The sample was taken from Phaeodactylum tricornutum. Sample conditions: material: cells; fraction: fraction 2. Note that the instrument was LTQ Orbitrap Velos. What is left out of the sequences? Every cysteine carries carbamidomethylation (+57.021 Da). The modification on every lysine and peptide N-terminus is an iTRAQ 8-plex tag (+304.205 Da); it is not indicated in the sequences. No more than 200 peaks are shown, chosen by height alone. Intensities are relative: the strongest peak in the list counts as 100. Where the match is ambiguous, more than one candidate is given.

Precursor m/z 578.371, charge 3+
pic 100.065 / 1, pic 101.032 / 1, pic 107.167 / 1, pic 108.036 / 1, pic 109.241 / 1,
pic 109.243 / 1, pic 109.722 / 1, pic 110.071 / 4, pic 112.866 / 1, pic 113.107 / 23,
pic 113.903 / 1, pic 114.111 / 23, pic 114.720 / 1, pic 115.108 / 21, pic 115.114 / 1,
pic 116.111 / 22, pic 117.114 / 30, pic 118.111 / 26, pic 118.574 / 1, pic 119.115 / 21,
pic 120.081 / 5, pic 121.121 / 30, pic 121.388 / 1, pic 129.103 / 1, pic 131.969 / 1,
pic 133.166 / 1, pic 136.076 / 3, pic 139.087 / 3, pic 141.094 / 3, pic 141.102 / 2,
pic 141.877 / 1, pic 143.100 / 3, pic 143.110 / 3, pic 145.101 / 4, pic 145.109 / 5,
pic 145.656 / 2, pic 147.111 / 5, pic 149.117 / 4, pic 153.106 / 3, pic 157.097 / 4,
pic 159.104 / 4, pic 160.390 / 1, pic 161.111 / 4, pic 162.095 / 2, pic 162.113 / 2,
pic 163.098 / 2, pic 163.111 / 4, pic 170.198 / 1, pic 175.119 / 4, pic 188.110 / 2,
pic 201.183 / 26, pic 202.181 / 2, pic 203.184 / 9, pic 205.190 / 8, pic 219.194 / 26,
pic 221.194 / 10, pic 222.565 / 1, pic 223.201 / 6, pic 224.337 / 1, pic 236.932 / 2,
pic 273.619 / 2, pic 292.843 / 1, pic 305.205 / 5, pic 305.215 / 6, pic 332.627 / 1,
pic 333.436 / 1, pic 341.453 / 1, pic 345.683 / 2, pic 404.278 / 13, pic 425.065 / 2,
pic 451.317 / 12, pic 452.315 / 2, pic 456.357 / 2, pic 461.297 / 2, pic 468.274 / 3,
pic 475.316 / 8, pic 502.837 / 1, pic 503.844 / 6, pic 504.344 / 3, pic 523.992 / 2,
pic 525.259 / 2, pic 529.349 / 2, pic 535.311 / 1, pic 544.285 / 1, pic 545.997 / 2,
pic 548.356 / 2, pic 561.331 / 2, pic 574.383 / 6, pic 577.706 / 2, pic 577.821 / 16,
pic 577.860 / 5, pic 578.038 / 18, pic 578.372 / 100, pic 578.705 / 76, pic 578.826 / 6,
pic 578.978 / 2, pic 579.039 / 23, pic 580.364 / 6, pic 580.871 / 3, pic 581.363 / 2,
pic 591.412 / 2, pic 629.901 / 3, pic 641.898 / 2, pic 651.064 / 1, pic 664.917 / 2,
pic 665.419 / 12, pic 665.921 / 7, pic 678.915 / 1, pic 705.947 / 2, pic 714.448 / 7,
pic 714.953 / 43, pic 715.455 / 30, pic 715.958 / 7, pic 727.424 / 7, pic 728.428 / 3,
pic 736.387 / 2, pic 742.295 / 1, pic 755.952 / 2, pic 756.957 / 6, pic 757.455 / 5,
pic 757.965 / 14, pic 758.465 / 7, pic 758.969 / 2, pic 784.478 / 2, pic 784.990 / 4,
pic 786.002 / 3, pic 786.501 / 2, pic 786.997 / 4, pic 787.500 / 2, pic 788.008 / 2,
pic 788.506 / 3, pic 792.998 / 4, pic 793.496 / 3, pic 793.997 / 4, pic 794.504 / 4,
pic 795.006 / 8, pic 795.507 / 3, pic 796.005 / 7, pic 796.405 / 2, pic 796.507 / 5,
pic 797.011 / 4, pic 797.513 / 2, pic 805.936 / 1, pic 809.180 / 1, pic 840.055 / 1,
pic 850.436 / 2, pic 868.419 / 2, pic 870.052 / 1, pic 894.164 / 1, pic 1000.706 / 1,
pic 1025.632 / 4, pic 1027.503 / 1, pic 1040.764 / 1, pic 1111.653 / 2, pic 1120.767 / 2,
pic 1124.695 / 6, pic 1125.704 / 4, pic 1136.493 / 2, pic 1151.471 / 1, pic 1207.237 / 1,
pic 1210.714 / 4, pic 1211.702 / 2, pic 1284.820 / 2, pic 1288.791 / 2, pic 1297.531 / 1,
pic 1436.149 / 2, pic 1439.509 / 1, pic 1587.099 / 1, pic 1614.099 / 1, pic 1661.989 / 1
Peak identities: 113.107 reporter ion | 114.111 reporter ion | 115.108 reporter ion | 115.114 reporter ion | 116.111 reporter ion | 117.114 reporter ion | 118.111 reporter ion | 119.115 reporter ion | 121.121 reporter ion | 305.215 cleaved tag | 404.278 b(1) | 451.317 y(1) | 452.315 y(1) 13C | 475.316 b(2) | 503.844 b(4)^2 | 504.344 b(4)^2 13C | 574.383 b(3) | 578.372 p^3 | 578.705 p^3 13C | 579.039 p^3 13C2 | 580.364 y(2) | 581.363 y(2) 13C | 629.901 y(5)^2 | 641.898 b(6)^2 | 665.419 y(6)^2 | 665.921 y(6)^2 13C | 727.424 y(3) | 728.428 y(3) 13C
Shortlist: {"VAVKFEK": 0.99}
PTMs: only the fixed ones
Elemental formula: C60[13C]21H137N18[15N]3O19
Share of listed intensity explained: 48%
Order not fixed by the main ion series: none